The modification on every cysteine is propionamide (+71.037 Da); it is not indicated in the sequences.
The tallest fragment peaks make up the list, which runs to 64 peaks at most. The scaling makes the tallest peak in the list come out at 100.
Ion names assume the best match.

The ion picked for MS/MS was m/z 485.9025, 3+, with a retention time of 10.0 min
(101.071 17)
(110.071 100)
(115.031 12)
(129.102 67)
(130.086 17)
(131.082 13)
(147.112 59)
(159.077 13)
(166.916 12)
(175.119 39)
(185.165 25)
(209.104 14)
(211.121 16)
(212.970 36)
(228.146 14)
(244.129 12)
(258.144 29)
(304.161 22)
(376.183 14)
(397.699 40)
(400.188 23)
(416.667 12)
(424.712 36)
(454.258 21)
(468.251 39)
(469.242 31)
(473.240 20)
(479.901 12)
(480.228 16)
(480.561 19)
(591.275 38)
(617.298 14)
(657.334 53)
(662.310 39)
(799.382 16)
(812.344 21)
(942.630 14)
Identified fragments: y1 +R (175.119); y2 +E (304.161); y5 +TGE (591.275); y6 +A (662.310); y7^2+ +H (400.188); b6 (657.334); b7^2+ +H (397.699); p-H2O^3+ (479.901); p-NH3^3+ (480.228); internal TG-CO (131.082); internal TG (159.077); internal HA (209.104); Imm-Q (101.071); Imm-H (110.071); p-NH3^3+ isotope (480.561)
Candidate: RSEGVQHATGEER
Reliability: 90%
Modified residues: none
Intensity explained: 46%
Backbone bonds with an ion: 5 of 12
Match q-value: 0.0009
Protein match: Craniofacial development protein 2 (CFDP2, O02751)
Organism: Bos taurus
Neutral mass: 1454.686 Da

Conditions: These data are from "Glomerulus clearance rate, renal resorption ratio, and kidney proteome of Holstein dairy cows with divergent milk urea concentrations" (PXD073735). The origin of the sample is Bos taurus. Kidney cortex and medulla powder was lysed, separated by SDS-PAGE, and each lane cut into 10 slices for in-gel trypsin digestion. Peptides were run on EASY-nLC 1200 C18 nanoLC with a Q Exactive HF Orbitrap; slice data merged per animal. Sample details: strain: German Holstein; material: kidney cortex and medulla; medium: total mixed ration, 15% crude protein. Proteins were digested with trypsin. Instrument | Q Exactive HF.